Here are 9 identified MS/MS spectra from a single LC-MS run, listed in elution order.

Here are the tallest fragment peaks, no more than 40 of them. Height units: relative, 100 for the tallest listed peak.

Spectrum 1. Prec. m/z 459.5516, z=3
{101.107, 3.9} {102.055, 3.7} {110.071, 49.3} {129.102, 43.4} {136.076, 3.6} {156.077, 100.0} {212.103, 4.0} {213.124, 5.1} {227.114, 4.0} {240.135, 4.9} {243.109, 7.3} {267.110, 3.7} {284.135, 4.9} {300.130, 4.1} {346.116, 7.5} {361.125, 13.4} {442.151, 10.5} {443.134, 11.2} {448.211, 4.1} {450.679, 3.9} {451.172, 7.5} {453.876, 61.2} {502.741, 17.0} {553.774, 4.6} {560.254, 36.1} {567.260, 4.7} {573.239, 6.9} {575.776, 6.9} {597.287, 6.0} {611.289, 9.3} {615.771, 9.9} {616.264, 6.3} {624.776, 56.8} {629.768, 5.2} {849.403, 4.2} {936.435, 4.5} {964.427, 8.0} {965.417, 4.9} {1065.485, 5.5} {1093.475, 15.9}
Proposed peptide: KEDAGRYLC(+57.02)GAH [0.99]
Bonds covered: 6 of 11
Marked peaks: a1 at 101.107 | immonium E at 102.055 | immonium H at 110.071 | immonium Y at 136.076 | y1 at 156.077 | y2 at 227.114 | b2-18 at 240.135 | y3 at 284.135 | prec-17(3+) at 453.876 | y9(2+) at 502.741 | y10(2+) at 560.254 | b10-17(2+) at 567.260 | b11(2+) at 611.289 | y11-18(2+) at 615.771 | y11-17(2+) at 616.264 | y11(2+) at 624.776

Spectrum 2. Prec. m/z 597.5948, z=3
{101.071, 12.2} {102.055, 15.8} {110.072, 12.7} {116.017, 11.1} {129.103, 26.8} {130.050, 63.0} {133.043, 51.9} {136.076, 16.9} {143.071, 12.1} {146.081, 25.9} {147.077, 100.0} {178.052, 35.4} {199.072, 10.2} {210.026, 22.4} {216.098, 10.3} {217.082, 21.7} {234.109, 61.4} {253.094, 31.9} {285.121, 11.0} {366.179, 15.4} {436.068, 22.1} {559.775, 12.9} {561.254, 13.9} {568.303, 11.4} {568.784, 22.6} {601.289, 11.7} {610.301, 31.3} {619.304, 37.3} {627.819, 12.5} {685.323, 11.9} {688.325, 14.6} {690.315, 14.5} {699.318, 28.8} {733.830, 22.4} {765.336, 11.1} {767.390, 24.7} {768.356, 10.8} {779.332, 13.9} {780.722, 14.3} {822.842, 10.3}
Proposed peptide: DHLKIC(+57.02)PQGSTC(+57.02)C(+57.02)SQ [0.99]
Bonds covered: 8 of 14
Marked peaks: immonium Q at 101.071 | immonium H at 110.072 | y1-17 at 130.050 | immonium C(cam) at 133.043 | y1 at 147.077 | y2-18 at 216.098 | y2-17 at 217.082 | y2 at 234.109 | b2 at 253.094 | b3 at 366.179 | b10-18(2+) at 559.775 | b10(2+) at 568.784 | b11-18(2+) at 610.301 | b11(2+) at 619.304 | b12-18(2+) at 690.315 | b12(2+) at 699.318 | b6 at 767.390 | b13(2+) at 779.332 | b14(2+) at 822.842

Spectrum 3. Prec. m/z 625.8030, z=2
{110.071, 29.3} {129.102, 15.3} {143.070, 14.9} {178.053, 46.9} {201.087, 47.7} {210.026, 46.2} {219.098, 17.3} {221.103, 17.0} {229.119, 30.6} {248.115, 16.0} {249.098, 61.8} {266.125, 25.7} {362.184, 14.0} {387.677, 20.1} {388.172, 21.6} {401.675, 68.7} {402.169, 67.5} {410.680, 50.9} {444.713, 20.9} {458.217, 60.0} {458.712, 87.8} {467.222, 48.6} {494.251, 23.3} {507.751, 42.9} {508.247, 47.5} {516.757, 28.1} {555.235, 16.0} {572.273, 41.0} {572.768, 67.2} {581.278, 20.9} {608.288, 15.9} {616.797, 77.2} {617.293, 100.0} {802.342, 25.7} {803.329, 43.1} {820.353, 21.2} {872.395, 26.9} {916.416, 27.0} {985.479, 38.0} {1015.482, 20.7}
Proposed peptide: QHLC(+57.02)GSHLVEA [0.99]
Bonds covered: 6 of 10
Marked peaks: immonium H at 110.071 | y2-18 at 201.087 | y2 at 219.098 | internal-VE at 229.119 | b2-18 at 248.115 | b2-17 at 249.098 | b2 at 266.125 | b3-17 at 362.184 | b7-18(2+) at 401.675 | b7-17(2+) at 402.169 | b7(2+) at 410.680 | b8-18(2+) at 458.217 | b8-17(2+) at 458.712 | b8(2+) at 467.222 | b9-18(2+) at 507.751 | b9-17(2+) at 508.247 | b9(2+) at 516.757 | b10-18(2+) at 572.273 | b10-17(2+) at 572.768 | b10(2+) at 581.278 | prec-18(2+) at 616.797 | prec-17(2+) at 617.293 | b7-18 at 802.342 | b7-17 at 803.329 | b7 at 820.353 | y8 at 872.395 | b8-17 at 916.416 | y9 at 985.479 | b9-17 at 1015.482

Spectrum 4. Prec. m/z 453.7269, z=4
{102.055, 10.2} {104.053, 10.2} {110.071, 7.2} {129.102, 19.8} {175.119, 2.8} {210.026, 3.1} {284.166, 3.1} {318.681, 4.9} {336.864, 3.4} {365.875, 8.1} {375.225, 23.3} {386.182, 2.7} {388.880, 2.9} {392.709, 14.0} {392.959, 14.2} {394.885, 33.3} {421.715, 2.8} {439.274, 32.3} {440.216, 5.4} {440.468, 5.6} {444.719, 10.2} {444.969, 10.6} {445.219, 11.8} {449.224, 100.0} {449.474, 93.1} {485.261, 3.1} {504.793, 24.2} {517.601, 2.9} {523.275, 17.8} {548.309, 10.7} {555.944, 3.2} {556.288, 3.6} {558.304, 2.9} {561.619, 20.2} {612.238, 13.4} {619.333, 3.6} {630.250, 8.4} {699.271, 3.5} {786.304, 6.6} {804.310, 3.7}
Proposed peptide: EDNRDSSMKLSFRAR [0.99]
Bonds covered: 10 of 14
Marked peaks: a1 at 102.055 | immonium M at 104.053 | y1 at 175.119 | y5(2+) at 318.681 | y8(3+) at 336.864 | y9(3+) at 365.875 | y6(2+) at 375.225 | y13(4+) at 392.709 | y13(4+) 13C at 392.959 | y10(3+) at 394.885 | y7(2+) at 439.274 | prec-18(4+) at 449.224 | prec-17(4+) at 449.474 | y12(3+) at 485.261 | y8(2+) at 504.793 | y13(3+) at 523.275 | y9(2+) at 548.309 | y14(3+) at 561.619 | b5-18 at 612.238 | y5-17 at 619.333 | b5 at 630.250 | b6-18 at 699.271 | b7-18 at 786.304 | b7 at 804.310

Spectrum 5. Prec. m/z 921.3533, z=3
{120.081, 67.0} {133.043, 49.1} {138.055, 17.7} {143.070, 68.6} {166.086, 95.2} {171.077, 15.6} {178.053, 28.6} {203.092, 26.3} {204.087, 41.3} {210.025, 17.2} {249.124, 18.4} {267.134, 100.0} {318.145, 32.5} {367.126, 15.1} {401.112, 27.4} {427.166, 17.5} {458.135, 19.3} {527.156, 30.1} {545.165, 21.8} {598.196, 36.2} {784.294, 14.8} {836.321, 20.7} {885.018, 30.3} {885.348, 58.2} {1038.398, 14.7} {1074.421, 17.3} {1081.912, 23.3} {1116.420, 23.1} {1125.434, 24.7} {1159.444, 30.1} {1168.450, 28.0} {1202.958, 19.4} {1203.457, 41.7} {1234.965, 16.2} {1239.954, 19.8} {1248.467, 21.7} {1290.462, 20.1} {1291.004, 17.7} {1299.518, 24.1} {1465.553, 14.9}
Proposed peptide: (-17.03)-QEC(+57.02)GSAC(+57.02)VKTC(+57.02)SNPQHSC(+57.02)SSSC(+57.02)TF [0.90]
Bonds covered: 7 of 23
Marked peaks: immonium F at 120.081 | immonium C(cam) at 133.043 | y1 at 166.086 | y2-18 at 249.124 | y2 at 267.134 | b3 at 401.112 | y3 at 427.166 | b4 at 458.135 | b5-18 at 527.156 | b5 at 545.165 | b6-18 at 598.196 | b20-17(2+) at 1116.420 | b21-18(2+) at 1159.444 | b21(2+) at 1168.450 | b22-17(2+) at 1239.954 | b22(2+) at 1248.467 | b23-17(2+) at 1290.462 | b13 at 1465.553

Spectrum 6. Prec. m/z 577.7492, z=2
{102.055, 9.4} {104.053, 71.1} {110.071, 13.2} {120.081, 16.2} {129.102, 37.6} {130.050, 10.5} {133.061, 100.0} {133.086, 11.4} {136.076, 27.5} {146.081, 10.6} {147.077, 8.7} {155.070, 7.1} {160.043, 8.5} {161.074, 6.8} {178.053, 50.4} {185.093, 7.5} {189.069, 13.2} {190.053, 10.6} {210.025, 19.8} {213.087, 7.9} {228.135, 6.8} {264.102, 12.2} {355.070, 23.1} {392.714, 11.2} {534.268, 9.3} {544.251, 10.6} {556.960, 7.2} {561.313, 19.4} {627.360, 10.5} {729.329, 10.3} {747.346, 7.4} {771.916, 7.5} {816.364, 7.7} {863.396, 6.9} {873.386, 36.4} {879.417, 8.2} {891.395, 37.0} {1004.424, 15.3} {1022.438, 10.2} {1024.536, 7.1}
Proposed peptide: GGLGGGYGGASGMGG [0.90]
Bonds covered: 4 of 14
Marked peaks: immonium M at 104.053 | y2 at 133.061 | immonium Y at 136.076 | internal-GM-28 at 161.074 | internal-GM at 189.069 | b3 at 228.135 | y3 at 264.102 | b7-18 at 544.251 | b10-18 at 729.329 | b10 at 747.346 | b11-18 at 816.364 | a12 at 863.396 | b12-18 at 873.386 | b12 at 891.395 | b13-18 at 1004.424 | b13 at 1022.438

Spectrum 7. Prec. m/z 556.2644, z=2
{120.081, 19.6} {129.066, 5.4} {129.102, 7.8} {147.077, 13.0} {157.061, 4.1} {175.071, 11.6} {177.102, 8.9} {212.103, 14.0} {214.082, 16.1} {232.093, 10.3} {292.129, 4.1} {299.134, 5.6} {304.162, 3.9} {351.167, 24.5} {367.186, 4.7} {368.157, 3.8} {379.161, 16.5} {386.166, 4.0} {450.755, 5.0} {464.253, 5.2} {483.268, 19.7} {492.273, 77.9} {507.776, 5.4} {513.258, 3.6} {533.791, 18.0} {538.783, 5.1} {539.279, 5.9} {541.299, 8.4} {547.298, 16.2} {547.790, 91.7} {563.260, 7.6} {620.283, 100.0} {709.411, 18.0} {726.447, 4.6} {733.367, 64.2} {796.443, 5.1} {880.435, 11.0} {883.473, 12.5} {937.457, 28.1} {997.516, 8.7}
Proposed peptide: SSGFIGC(+57.02)VRE [0.99]
Bonds covered: 6 of 9
Marked peaks: immonium F at 120.081 | a2 at 147.077 | b2-18 at 157.061 | b2 at 175.071 | b3-18 at 214.082 | b3 at 232.093 | internal-SGF at 292.129 | y2 at 304.162 | a4 at 351.167 | y6(2+) at 367.186 | b4 at 379.161 | y4 at 563.260 | y5 at 620.283 | y6 at 733.367 | y7 at 880.435 | y8 at 937.457

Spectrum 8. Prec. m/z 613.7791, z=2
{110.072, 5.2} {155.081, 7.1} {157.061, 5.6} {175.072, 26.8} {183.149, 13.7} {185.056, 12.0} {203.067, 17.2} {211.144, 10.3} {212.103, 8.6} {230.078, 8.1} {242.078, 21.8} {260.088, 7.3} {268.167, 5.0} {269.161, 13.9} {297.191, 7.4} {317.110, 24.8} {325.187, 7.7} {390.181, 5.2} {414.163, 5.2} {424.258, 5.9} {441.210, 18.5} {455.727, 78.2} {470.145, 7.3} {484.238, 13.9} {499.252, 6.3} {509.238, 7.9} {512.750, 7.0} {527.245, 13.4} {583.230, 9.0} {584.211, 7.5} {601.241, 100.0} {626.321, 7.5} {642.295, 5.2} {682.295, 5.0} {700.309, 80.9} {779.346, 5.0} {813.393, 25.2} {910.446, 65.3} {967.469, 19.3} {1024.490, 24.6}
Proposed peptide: DSGGPLVC(+57.02)GDHL [0.99]
Bonds covered: 8 of 11
Marked peaks: immonium H at 110.072 | internal-GP at 155.081 | a2 at 175.072 | internal-PL-28 at 183.149 | b2-18 at 185.056 | b2 at 203.067 | internal-PL at 211.144 | internal-GGP at 212.103 | b3-18 at 242.078 | b3 at 260.088 | internal-GPL at 268.167 | y2 at 269.161 | b4 at 317.110 | internal-GGPL at 325.187 | b5 at 414.163 | y4 at 441.210 | y8(2+) at 455.727 | internal-C(+57.02)GDH at 470.145 | y9(2+) at 484.238 | a6 at 499.252 | b6-18 at 509.238 | y10(2+) at 512.750 | b6 at 527.245 | y5-18 at 583.230 | y5 at 601.241 | b7 at 626.321 | internal-PLVC(+57.02)GD at 642.295 | y6-18 at 682.295 | y6 at 700.309 | y7 at 813.393 | y8 at 910.446 | y9 at 967.469 | y10 at 1024.490

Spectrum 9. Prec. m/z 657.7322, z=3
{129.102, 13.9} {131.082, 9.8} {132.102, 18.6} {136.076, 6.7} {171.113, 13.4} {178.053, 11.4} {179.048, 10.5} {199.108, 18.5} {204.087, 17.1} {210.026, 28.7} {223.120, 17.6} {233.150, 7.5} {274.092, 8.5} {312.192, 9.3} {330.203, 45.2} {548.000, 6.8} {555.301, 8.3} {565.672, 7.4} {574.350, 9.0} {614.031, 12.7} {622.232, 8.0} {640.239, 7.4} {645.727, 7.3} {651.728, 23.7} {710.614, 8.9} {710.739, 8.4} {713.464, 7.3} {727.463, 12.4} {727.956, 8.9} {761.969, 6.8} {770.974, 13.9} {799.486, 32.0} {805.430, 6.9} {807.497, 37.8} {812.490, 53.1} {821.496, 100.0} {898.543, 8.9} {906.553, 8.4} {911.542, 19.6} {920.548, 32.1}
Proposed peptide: LIVRYTRKVPQVSTPTL [0.90]
Bonds covered: 4 of 16
Marked peaks: y1 at 132.102 | immonium Y at 136.076 | internal-TP-28 at 171.113 | internal-TP at 199.108 | y2 at 233.150 | y3-18 at 312.192 | y3 at 330.203 | prec-18(3+) at 651.728 | b13-18(2+) at 761.969 | b13(2+) at 770.974 | b14-18(2+) at 812.490 | b14(2+) at 821.496 | b16-18(2+) at 911.542 | b16(2+) at 920.548

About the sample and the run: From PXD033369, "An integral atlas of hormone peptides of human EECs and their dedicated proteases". Material from Homo sapiens was analysed. Lysates: urea lysis, methanol/chloroform peptide extraction; supernatants acidified. Reduction/alkylation, Oasis HLB SPE. Nano-LC C18 (Poroshell 50 cm), 95 min gradient, Orbitrap Exploris 480 DDA, stepped HCD. Conditions of this sample: genotype: wild type. These peptides were analyzed without prior protease digestion. Spectra from Orbitrap Exploris 480.